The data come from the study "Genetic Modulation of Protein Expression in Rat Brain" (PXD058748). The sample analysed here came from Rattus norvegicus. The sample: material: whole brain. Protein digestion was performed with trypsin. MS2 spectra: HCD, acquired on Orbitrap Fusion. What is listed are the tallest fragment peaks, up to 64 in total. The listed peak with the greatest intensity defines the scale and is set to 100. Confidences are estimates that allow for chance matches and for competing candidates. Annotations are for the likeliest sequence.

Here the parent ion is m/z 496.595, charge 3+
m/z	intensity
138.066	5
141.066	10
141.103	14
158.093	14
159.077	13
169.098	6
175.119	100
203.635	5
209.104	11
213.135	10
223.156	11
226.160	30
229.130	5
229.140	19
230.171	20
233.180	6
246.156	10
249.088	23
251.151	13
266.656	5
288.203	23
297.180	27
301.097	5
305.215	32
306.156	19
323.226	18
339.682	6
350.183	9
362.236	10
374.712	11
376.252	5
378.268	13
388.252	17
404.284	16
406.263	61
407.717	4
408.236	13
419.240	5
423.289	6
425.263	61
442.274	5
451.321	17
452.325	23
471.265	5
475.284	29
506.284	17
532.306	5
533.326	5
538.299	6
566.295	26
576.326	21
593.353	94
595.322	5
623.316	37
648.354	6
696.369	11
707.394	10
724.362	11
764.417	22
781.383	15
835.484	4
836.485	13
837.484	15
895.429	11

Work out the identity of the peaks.
175.12 [y1], 288.20 [y2], 425.26 [y3], 213.14 [y3^2], 593.35 [y5], 297.18 [y5^2], 707.39 [y6], 764.42 [y7], 406.26 [b1], 566.30 [b2], 623.32 [b3], 724.36 [b4], 781.38 [b5], 895.43 [b6], 158.09 [y1-NH3], 408.24 [y3-NH3], 576.33 [y5-NH3], 378.27 [a1], 538.30 [a2], 595.32 [a3], 696.37 [a4], 141.07 [internal-GT-H2O], 141.10 [internal-PA-CO], 159.08 [internal-GT], 169.10 [internal-PA], 209.10 [internal-AH], 223.16 [internal-HL-CO], 251.15 [internal-HL], 306.16 [internal-PAH], 419.24 [internal-PAHL], 305.22 [cleaved tag]

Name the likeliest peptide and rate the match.
[TMTpro]-TC[Carbamidomethyl]GTGNPAHLR
Probability: 99%

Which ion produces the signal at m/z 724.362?
That peak, m/z 724.362, is b4: the first 4 residues (TCGT), charge 1+.